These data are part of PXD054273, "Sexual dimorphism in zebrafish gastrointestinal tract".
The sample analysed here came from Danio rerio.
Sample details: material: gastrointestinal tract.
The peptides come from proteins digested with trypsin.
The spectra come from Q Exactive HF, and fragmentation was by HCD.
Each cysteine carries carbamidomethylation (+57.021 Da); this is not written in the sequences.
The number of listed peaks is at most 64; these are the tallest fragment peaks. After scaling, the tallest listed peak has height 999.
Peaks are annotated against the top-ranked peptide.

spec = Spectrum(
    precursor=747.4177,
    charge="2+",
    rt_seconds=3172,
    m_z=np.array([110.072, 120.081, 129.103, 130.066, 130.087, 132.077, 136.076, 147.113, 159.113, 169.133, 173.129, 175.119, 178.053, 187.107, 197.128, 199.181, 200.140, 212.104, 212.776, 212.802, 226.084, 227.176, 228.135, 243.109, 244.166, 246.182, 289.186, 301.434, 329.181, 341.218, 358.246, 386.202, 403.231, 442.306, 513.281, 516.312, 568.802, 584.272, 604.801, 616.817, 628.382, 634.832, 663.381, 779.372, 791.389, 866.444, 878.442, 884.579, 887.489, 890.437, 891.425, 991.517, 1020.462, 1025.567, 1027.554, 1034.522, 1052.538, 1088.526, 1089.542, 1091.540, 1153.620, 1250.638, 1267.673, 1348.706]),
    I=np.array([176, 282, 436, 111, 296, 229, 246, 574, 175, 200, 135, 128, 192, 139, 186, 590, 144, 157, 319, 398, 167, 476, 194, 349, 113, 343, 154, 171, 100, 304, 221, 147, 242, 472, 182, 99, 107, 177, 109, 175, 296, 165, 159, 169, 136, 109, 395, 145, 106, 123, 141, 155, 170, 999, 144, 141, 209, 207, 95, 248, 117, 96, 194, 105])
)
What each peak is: 147.113 -> y1 +K, 246.182 -> y2 +V, 442.306 -> y4 +PV, 628.382 -> y5 +W, 1025.567 -> y8 +PYH, 513.281 -> y8++, 1153.620 -> y9 +Q, 1267.673 -> y10 +N, 227.176 -> b2 +LL, 341.218 -> b3 +N, 866.444 -> b7, 1052.538 -> b8 +W, 129.103 -> y1-H2O, 130.087 -> y1-NH3, 568.802 -> y9-NH3++, 1250.638 -> y10-NH3, 1034.522 -> b8-H2O, 199.181 -> a2, 169.133 -> PV-CO internal, 197.128 -> PV internal, 200.140 -> LN-CO internal, 228.135 -> LN internal, 243.109 -> NQ internal, 110.072 -> immonium H, 136.076 -> immonium Y
Likeliest peptide: LLNQPYHWPVVK
P(correct): 99%
Could also be: none in contention
Modifications: none
Error: +1.2 ppm
Matched intensity: 52%
Bonds covered: 7 of 11
Protein match: Junction plakoglobin a (jupa, Q9PVF7)
Taxon: Danio rerio
Measured neutral mass: 1492.821 Da
Order not shown by the fragments: P5-H7, P9-V10